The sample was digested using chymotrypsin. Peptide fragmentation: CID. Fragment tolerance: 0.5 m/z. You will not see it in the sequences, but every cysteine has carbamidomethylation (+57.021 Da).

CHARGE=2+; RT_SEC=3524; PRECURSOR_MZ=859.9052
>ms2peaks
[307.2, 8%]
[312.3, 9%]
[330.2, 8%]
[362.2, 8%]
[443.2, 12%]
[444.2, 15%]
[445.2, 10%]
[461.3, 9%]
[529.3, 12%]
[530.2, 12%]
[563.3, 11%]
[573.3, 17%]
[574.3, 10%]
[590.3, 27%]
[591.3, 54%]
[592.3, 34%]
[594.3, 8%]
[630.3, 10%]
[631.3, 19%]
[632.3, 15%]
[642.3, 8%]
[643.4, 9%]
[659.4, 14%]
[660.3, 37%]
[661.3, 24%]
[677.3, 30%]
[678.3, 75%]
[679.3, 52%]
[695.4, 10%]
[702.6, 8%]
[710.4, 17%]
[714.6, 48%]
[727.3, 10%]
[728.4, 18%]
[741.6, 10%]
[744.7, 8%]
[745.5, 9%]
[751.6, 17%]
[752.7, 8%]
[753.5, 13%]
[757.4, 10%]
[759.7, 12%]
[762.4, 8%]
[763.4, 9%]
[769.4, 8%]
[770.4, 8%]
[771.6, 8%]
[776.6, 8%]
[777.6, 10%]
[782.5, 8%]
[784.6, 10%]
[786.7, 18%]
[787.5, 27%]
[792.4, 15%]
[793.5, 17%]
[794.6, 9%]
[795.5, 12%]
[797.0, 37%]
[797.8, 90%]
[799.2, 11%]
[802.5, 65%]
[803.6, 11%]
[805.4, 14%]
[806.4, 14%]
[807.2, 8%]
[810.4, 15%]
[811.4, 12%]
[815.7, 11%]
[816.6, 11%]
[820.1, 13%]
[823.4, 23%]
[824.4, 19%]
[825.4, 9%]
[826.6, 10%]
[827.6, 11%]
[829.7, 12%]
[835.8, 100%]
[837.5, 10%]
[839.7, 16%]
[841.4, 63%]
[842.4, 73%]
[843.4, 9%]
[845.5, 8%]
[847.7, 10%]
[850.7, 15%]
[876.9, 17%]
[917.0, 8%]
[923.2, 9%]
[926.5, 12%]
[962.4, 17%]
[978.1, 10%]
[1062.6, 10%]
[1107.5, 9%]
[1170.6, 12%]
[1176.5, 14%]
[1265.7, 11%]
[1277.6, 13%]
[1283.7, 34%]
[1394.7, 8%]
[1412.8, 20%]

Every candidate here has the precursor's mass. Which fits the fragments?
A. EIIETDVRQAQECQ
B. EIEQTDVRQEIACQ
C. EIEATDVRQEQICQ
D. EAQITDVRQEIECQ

It is D, EAQITDVRQEIECQ.

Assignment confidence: high
Fragment assignments: {"y2": 307.2, "y5": 678.3, "y6": 806.4, "y7": 962.4, "y9": 1176.5, "y10": 1277.6, "y13++": 795.5, "b7": 757.4, "b10": 1170.6, "b11": 1283.7, "b12": 1412.8, "y5-H2O": 660.3, "b3-NH3": 312.3, "b11-H2O": 1265.7, "b12-H2O": 1394.7, "y6 iso1": 807.2}